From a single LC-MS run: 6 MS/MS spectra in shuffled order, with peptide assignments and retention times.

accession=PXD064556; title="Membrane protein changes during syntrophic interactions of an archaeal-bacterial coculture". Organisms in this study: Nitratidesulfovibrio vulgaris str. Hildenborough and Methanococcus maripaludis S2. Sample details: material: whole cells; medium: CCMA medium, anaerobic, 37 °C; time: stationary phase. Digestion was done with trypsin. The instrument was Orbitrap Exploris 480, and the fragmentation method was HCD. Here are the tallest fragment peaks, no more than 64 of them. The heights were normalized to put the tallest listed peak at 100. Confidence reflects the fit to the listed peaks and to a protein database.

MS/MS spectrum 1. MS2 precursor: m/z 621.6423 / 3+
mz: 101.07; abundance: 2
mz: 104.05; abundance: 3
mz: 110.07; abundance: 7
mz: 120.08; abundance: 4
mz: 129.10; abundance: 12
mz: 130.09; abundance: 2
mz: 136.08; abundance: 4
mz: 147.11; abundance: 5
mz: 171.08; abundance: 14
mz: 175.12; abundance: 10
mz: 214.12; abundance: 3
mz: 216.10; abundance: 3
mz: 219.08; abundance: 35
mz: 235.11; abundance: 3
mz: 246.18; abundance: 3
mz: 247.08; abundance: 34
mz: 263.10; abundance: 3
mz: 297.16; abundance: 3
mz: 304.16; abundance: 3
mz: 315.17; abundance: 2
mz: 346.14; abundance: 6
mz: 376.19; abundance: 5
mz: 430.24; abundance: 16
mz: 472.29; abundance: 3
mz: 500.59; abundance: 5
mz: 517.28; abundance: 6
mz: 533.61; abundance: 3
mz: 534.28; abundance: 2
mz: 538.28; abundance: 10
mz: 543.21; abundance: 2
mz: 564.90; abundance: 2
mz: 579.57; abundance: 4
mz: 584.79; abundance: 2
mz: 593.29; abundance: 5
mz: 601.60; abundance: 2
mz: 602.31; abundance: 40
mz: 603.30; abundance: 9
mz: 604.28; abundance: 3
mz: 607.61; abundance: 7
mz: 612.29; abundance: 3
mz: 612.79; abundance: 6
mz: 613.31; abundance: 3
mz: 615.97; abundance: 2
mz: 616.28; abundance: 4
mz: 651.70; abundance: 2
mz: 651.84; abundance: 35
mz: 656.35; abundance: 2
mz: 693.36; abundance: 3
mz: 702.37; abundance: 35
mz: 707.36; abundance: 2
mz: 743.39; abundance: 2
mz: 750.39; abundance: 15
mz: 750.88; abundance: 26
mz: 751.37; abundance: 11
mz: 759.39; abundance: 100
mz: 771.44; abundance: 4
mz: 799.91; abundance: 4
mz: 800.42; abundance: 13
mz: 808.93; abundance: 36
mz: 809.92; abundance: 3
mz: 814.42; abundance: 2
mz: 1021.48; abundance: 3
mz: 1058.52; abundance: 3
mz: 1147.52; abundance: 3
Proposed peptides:
  DMVNTVQTDSVRPASSR 0.99
What each peak is:
| m/z | ion |
|---|---|
| 101.07 | Q immonium |
| 104.05 | M immonium |
| 175.12 | y1+ |
| 214.12 | int(VN) |
| 216.10 | int(NT) |
| 219.08 | a2+ |
| 247.08 | b2+ |
| 297.16 | int(VNT-H2O) |
| 315.17 | int(VNT) |
| 346.14 | b3+ |
| 430.24 | y8++ |
| 517.28 | y5+ |
| 538.28 | y10++ |
| 602.31 | y11++ |
| 615.97 | parent-NH3+++ |
| 651.84 | y12++ |
| 656.35 | y6-NH3+ |
| 693.36 | y13-H2O++ |
| 702.37 | y13++ |
| 750.39 | y14-H2O++ |
| 750.88 | y14-NH3++ |
| 759.39 | y14++ |
| 800.42 | y15-NH3++ |
| 808.93 | y15++ |
| 1058.52 | y10-NH3+ |
Retention time: 17.2 min

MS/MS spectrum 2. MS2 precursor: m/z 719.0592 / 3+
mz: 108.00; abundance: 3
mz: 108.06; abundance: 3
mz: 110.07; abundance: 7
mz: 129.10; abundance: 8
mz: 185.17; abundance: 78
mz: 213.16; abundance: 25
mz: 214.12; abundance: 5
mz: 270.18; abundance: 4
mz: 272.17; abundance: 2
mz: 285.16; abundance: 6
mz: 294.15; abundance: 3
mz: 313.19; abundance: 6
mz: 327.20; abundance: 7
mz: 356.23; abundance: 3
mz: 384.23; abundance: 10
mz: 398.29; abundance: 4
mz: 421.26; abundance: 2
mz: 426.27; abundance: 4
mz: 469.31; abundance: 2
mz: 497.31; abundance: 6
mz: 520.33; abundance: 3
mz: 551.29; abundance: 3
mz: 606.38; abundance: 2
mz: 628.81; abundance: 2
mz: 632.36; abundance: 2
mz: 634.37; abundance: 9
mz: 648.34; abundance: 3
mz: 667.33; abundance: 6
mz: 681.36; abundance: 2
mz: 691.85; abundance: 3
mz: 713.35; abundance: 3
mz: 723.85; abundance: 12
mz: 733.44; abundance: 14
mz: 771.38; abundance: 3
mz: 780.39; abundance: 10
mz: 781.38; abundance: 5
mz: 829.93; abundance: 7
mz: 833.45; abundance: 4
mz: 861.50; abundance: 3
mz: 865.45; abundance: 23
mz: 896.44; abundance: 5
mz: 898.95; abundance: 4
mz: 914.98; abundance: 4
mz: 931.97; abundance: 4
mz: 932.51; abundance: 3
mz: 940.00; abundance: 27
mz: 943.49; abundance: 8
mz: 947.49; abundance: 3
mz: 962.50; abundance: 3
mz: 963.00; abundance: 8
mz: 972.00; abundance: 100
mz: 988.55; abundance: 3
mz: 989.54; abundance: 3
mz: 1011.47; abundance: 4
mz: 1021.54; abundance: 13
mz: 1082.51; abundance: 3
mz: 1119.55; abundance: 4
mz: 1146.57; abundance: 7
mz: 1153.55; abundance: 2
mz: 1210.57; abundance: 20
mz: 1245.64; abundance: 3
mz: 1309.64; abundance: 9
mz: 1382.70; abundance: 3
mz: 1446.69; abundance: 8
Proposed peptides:
  LVGGVAVIHVGAATETEM(ox)KEK 0.99
What each peak is:
| m/z | ion |
|---|---|
| 110.07 | H immonium |
| 129.10 | y1-H2O+ |
| 185.17 | a2+ |
| 213.16 | b2+ |
| 214.12 | int(VGG) |
| 270.18 | b3+ |
| 285.16 | int(GGVA) |
| 313.19 | int(VGGV) |
| 327.20 | b4+ |
| 421.26 | int(AVIH) |
| 426.27 | b5+ |
| 469.31 | a6+ |
| 497.31 | b6+ |
| 551.29 | y4+ |
| 648.34 | y19+++ |
| 681.36 | y20+++ |
| 691.85 | y13-CH4SO++ |
| 723.85 | y13++ |
| 771.38 | y14-H2O++ |
| 780.39 | y14++ |
| 781.38 | y6+ |
| 829.93 | y15++ |
| 833.45 | y16-CH4SO++ |
| 865.45 | y16++ |
| 914.98 | y17++ |
| 940.00 | y19-CH4SO++ |
| 943.49 | y18++ |
| 963.00 | y19-H2O++ |
| 972.00 | y19++ |
| 989.54 | y20-CH4SO++ |
| 1011.47 | y8+ |
| 1021.54 | y20++ |
| 1082.51 | y9+ |
| 1146.57 | y11-CH4SO+ |
| 1153.55 | y10+ |
| 1210.57 | y11+ |
| 1245.64 | y12-CH4SO+ |
| 1309.64 | y12+ |
| 1382.70 | y13-CH4SO+ |
| 1446.69 | y13+ |
Retention time: 20.3 min

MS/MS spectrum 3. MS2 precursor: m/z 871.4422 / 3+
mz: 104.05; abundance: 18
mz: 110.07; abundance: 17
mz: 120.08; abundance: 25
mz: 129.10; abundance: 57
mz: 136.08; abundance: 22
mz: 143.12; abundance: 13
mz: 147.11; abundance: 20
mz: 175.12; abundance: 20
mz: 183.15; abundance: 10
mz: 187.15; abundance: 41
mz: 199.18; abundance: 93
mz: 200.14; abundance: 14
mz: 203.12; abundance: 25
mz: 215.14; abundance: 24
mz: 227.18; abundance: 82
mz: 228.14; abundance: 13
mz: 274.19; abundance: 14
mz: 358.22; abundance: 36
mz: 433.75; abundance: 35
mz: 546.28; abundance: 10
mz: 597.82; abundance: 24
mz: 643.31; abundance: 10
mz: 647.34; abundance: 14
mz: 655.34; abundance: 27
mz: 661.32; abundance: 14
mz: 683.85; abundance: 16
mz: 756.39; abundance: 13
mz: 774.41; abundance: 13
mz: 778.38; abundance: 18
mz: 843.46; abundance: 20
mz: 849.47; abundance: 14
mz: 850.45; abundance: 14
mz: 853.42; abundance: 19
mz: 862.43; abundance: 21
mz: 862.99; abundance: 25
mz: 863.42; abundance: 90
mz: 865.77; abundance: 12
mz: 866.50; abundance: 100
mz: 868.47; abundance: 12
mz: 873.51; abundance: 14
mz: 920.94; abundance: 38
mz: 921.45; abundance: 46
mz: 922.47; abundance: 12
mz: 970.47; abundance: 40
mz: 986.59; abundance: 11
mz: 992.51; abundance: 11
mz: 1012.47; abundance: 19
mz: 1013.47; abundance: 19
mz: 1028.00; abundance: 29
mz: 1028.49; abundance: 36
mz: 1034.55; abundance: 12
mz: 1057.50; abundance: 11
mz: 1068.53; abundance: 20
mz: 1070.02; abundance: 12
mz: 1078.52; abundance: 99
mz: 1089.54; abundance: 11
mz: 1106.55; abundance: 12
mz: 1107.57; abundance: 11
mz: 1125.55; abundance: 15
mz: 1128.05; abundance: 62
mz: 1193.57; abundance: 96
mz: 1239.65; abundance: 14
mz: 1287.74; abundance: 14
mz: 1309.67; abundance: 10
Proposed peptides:
  LIMVTDVDGIMDDVNDPSTLHRR 0.99
What each peak is:
| m/z | ion |
|---|---|
| 104.05 | M immonium |
| 110.07 | H immonium |
| 175.12 | y1+ |
| 187.15 | int(TL-CO) |
| 199.18 | a2+ |
| 215.14 | int(TL) |
| 227.18 | b2+ |
| 358.22 | b3+ |
| 433.75 | y7++ |
| 597.82 | y10++ |
| 655.34 | y11++ |
| 778.38 | y13++ |
| 849.47 | y7-NH3+ |
| 863.42 | y15++ |
| 865.77 | parent-NH3+++ |
| 866.50 | y7+ |
| 920.94 | y16++ |
| 921.45 | y16++ iso1 |
| 970.47 | y17++ |
| 1028.00 | y18++ |
| 1078.52 | y19++ |
| 1128.05 | y20++ |
| 1193.57 | y21++ |
| 1309.67 | y11+ |
Retention time: 34.1 min

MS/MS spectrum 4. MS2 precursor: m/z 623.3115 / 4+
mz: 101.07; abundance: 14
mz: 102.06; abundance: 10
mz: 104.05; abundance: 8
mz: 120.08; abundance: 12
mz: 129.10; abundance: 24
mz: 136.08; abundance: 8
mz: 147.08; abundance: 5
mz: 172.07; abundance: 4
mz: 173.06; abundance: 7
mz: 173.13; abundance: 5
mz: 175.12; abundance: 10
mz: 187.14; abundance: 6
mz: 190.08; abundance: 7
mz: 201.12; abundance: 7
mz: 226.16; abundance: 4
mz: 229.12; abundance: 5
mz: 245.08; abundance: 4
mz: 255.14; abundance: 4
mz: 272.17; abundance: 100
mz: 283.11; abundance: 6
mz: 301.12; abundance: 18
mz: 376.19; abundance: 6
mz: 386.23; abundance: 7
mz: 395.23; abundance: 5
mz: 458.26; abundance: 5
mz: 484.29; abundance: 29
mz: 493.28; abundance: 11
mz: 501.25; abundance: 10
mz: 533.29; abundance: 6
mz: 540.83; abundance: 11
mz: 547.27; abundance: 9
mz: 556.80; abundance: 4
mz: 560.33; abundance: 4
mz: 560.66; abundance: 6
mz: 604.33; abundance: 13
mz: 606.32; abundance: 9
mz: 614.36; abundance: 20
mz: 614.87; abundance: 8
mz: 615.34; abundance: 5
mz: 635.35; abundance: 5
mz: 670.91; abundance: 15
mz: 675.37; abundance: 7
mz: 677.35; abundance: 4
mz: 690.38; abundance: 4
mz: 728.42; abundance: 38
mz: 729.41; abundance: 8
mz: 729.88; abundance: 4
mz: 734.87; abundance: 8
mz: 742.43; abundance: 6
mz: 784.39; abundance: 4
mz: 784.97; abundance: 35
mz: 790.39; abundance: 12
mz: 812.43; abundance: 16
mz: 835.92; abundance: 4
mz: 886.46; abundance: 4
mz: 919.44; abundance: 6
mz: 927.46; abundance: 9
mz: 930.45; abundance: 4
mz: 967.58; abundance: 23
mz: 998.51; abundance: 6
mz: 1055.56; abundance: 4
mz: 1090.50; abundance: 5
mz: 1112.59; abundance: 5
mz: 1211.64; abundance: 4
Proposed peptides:
  KWAFAADENGMTLKDPTLNDPR 0.99
What each peak is:
| m/z | ion |
|---|---|
| 102.06 | E immonium |
| 104.05 | M immonium |
| 120.08 | F immonium |
| 175.12 | y1+ |
| 255.14 | y2-NH3+ |
| 272.17 | y2+ |
| 283.11 | int(ENG-H2O) |
| 301.12 | int(ENG) |
| 386.23 | b3+ |
| 458.26 | int(TLKD) |
| 501.25 | y4+ |
| 533.29 | b4+ |
| 604.33 | b5+ |
| 635.35 | y11++ |
| 675.37 | b6+ |
| 790.39 | b7+ |
| 812.43 | y7+ |
| 919.44 | b8+ |
| 927.46 | y8+ |
| 1055.56 | y9+ |
| 1090.50 | b10+ |
Retention time: 28.1 min

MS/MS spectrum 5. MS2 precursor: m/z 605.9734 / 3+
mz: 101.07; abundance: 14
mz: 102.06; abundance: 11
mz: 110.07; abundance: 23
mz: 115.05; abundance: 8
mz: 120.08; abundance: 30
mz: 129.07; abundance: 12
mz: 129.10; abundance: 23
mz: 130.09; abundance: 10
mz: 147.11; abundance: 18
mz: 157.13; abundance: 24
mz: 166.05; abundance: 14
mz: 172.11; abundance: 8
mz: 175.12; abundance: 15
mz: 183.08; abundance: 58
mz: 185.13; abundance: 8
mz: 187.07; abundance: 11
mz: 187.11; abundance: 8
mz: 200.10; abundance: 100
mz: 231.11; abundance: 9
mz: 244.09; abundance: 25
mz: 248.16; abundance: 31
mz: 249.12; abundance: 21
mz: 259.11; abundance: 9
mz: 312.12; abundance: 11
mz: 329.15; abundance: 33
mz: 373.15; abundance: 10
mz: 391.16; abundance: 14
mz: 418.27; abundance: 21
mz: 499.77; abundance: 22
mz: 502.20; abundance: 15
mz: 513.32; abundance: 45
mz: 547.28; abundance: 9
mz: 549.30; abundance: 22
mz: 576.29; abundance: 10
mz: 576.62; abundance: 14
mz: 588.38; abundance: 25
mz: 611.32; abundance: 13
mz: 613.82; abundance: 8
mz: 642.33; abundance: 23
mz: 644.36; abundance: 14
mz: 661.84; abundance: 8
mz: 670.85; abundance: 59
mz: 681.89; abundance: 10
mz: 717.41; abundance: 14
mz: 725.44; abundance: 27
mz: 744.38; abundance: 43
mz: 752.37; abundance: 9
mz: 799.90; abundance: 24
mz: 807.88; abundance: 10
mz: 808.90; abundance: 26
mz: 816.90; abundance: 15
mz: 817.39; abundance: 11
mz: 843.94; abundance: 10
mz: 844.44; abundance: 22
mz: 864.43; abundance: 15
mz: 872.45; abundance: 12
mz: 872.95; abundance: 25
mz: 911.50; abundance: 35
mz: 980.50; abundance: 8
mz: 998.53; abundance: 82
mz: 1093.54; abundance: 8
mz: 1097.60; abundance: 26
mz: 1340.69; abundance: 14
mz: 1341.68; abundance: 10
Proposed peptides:
  AQEFGGEVSGEHGIGITK 0.99
What each peak is:
| m/z | ion |
|---|---|
| 101.07 | Q immonium |
| 102.06 | E immonium |
| 110.07 | H immonium |
| 115.05 | int(GG) |
| 120.08 | F immonium |
| 129.10 | y1-H2O+ |
| 130.09 | y1-NH3+ |
| 147.11 | y1+ |
| 172.11 | a2+ |
| 183.08 | b2-NH3+ |
| 187.07 | int(GE) |
| 187.11 | int(VS) |
| 200.10 | b2+ |
| 244.09 | int(GGE) |
| 248.16 | y2+ |
| 312.12 | b3-NH3+ |
| 329.15 | b3+ |
| 391.16 | int(EFGG) |
| 418.27 | y4+ |
| 499.77 | y10++ |
| 549.30 | y11++ |
| 588.38 | y6+ |
| 613.82 | y12++ |
| 642.33 | y13++ |
| 661.84 | y14-H2O++ |
| 670.85 | y14++ |
| 725.44 | y7+ |
| 744.38 | y15++ |
| 799.90 | y16-H2O++ |
| 808.90 | y16++ |
| 864.43 | y17-NH3++ |
| 911.50 | y9+ |
| 998.53 | y10+ |
| 1097.60 | y11+ |
| 1340.69 | y14+ |
Retention time: 20.7 min

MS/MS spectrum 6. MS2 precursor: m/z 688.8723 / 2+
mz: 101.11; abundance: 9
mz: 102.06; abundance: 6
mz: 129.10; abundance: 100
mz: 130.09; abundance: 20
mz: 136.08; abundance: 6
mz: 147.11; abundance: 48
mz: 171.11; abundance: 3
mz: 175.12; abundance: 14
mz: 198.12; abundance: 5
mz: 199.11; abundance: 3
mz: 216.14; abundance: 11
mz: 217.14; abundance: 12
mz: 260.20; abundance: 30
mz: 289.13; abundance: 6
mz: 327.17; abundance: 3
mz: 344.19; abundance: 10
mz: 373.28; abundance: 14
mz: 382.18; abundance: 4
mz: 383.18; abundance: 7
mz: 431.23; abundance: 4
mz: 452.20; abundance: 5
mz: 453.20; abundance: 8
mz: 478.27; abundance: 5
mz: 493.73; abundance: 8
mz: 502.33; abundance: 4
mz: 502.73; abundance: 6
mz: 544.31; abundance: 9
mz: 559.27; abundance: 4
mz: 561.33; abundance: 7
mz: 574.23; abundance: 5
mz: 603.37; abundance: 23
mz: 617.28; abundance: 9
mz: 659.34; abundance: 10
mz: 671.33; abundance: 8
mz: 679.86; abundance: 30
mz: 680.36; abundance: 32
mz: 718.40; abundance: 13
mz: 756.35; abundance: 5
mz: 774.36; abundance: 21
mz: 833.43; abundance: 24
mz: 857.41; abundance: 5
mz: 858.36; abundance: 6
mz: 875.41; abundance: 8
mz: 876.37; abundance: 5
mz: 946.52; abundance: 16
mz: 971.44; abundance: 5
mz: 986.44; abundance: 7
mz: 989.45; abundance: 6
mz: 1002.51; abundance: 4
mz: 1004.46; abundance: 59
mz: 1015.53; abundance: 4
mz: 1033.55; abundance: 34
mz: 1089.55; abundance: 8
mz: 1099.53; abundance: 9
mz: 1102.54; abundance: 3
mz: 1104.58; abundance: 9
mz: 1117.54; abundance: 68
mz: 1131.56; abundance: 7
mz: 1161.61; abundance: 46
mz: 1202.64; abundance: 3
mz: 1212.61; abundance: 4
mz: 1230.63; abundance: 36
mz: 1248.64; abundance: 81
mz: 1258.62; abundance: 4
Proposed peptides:
  KSGASIDDTELIK 0.99
What each peak is:
| m/z | ion |
|---|---|
| 101.11 | a1+ |
| 102.06 | E immonium |
| 129.10 | y1-H2O+ |
| 130.09 | y1-NH3+ |
| 147.11 | y1+ |
| 198.12 | b2-H2O+ |
| 199.11 | b2-NH3+ |
| 216.14 | b2+ |
| 260.20 | y2+ |
| 327.17 | b4-NH3+ |
| 344.19 | b4+ |
| 373.28 | y3+ |
| 493.73 | b10-H2O++ |
| 502.33 | y4+ |
| 502.73 | b10++ |
| 544.31 | b6+ |
| 559.27 | b11++ |
| 603.37 | y5+ |
| 659.34 | b7+ |
| 679.86 | parent-H2O++ |
| 680.36 | parent-NH3++ |
| 718.40 | y6+ |
| 756.35 | b8-H2O+ |
| 774.36 | b8+ |
| 833.43 | y7+ |
| 857.41 | b9-H2O+ |
| 875.41 | b9+ |
| 946.52 | y8+ |
| 986.44 | b10-H2O+ |
| 1004.46 | b10+ |
| 1015.53 | y9-H2O+ |
| 1033.55 | y9+ |
| 1089.55 | a11+ |
| 1099.53 | b11-H2O+ |
| 1104.58 | y10+ |
| 1117.54 | b11+ |
| 1161.61 | y11+ |
| 1212.61 | b12-H2O+ |
| 1230.63 | b12+ |
| 1248.64 | y12+ |
Retention time: 17.9 min